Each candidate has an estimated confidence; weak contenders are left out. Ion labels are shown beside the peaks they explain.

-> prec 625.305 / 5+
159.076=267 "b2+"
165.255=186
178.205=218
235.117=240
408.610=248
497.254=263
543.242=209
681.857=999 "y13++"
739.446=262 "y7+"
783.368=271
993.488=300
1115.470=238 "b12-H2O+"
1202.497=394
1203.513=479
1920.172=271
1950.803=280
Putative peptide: SAGTEISSSESPDKATPDPHSNSTIAGHTLK
Estimated confidence: about even, 60%
Neutral mass: 3121.489 Da

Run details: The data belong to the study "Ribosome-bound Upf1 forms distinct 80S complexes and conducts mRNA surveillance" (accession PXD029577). The sample was sourced from Saccharomyces cerevisiae. Experimental condition: method: Orbitrap Fusion Lumos, C-terminal FLAG tag dataset. The proteins were cleaved with trypsin.